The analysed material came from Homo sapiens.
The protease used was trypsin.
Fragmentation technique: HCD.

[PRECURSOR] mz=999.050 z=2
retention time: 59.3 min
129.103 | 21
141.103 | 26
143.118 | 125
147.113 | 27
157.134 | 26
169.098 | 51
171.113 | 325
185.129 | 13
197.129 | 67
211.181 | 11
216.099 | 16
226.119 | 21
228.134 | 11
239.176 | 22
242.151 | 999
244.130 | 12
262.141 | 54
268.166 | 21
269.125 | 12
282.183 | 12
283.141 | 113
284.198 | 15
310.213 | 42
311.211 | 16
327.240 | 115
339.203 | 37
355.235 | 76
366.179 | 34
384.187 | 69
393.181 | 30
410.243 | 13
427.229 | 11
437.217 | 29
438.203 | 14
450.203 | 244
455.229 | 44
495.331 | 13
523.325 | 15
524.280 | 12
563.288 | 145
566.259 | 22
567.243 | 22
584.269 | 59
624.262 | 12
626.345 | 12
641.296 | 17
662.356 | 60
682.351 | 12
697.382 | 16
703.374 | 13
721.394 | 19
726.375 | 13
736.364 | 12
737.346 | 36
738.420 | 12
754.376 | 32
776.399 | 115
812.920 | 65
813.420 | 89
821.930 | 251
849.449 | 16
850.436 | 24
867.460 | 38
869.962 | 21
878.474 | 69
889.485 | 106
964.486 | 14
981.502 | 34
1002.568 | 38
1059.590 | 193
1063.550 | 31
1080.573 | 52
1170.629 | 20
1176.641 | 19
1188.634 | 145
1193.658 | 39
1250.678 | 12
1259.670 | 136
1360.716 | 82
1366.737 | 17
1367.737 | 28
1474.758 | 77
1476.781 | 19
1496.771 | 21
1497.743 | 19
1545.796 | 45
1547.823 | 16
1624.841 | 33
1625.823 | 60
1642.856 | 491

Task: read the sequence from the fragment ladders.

Given a precursor m/z of 999.050 and a charge of 2+, the neutral mass equals 1996.085 Da.

Beginning at water plus a proton (19.018), read the y ions from the C-terminus:
y1 147.113: +128.095 = K
y2 262.141: +115.028 = D
y3 393.181: +131.040 = M
y4 450.203: +57.022 = G
y5 563.288: +113.085 = L/I
y6 662.356: +99.068 = V
y7 776.399: +114.043 = N
y8 889.485: +113.086 = L/I
y9 1002.568: +113.083 = L/I
y10 1059.590: +57.022 = G
y11 1188.634: +129.044 = E
y12 1259.670: +71.036 = A
y13 1360.716: +101.046 = T
y14 1474.758: +114.042 = N
y15 1545.796: +71.038 = A
y16 1642.856: +97.060 = P
Between the last y ion and the whole peptide (MH+): 354.24 = a gap of unknown composition

b series | from N-terminus | start H+ (1.007):
b2 171.113: +170.106 = a gap (could be A + V, or G + L/I, in either order)
b3 242.151: +71.038 = A
b4 355.235: +113.084 = L/I
b6 523.325: +168.090 = a gap (could be A + P, in either order)
b8 738.420: +215.095 = a gap (could be N + T, or Q + S, in either order)

These steps get as far as [170.106 Da]ALPANTAEGLLNVLGMDK, leaving the gaps open. I and L are not distinguished.

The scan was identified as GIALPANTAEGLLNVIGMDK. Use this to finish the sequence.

GI accounts for the 170.106 gap (calc. 170.106).
The peptide's calculated mass is 1996.066 Da.

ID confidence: probable
Peak labels:
| m/z | ion |
|---|---|
| 129.103 | y1-H2O |
| 141.103 | internal-PA-CO |
| 143.118 | a2 |
| 147.113 | y1 |
| 157.134 | internal-IA-CO |
| 169.098 | internal-PA |
| 171.113 | b2 |
| 185.129 | internal-IA |
| 216.099 | internal-NT |
| 228.134 | internal-LN |
| 242.151 | b3 |
| 244.130 | y2-H2O |
| 262.141 | y2 |
| 282.183 | internal-ALP |
| 283.141 | internal-PAN |
| 284.198 | internal-GLL |
| 327.240 | a4 |
| 355.235 | b4 |
| 384.187 | internal-PANT |
| 393.181 | y3 |
| 450.203 | y4 |
| 455.229 | internal-PANTA |
| 495.331 | a6 |
| 523.325 | b6 |
| 563.288 | y5 |
| 584.269 | internal-PANTAE |
| 662.356 | y6 |
| 721.394 | b8-NH3 |
| 738.420 | b8 |
| 776.399 | y7 |
| 812.920 | y16-H2O²⁺ |
| 813.420 | y16-NH3²⁺ |
| 821.930 | y16²⁺ |
| 869.962 | y17-NH3²⁺ |
| 878.474 | y17²⁺ |
| 889.485 | y8 |
| 1002.568 | y9 |
| 1059.590 | y10 |
| 1170.629 | y11-H2O |
| 1188.634 | y11 |
| 1259.670 | y12 |
| 1360.716 | y13 |
| 1474.758 | y14 |
| 1545.796 | y15 |
| 1624.841 | y16-H2O |
| 1625.823 | y16-NH3 |
| 1642.856 | y16 |